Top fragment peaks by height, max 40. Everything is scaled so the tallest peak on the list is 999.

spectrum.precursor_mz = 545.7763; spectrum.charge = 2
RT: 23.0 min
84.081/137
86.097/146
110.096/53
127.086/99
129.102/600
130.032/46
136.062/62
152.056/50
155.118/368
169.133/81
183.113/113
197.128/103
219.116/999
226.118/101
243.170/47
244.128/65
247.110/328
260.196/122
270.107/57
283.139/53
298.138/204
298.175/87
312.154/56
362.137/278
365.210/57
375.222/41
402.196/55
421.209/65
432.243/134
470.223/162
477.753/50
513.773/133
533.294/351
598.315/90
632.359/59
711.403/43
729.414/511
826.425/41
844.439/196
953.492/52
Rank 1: M(ox)VDPVTGDKL
Chance of being right: 0.99
Precursor mass error: +0.4 ppm | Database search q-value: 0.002 | Order not fixed by the main ion series: M1-V2, K9-L10
Fragment annotation: 84.081 = Imm-K-17, 86.097 = Imm-L/I, 169.133 = PV-28 internal, 183.113 = b2-64, 197.128 = PV internal, 219.116 = a2, 243.170 = y2-17, 244.128 = DK internal, 247.110 = b2, 260.196 = y2, 298.138 = b3-64, 298.175 = PVT internal, 312.154 = VDP internal, 362.137 = b3, 365.210 = y7^2, 375.222 = y3, 402.196 = TGDK internal, 432.243 = y4, 470.223 = PVTGD internal, 513.773 = p-64^2, 533.294 = y5, 598.315 = PVTGDK internal, 632.359 = y6, 711.403 = y7-18, 729.414 = y7, 826.425 = y8-18, 844.439 = y8

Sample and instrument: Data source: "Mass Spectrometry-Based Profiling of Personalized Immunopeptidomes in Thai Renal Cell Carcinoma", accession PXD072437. Taxonomy: Homo sapiens. Immunopeptidomes of renal cell carcinoma tumours from 13 patients were profiled to find tumour-specific HLA class I ligands and neoantigens. Patient exome sequencing gave personalised protein databases. Peptides were identified by database search and de novo sequencing, and each tumour's peptides were fractionated and run as a fraction series. These peptides were analyzed without prior protease digestion. Note that the instrument was Q Exactive HF.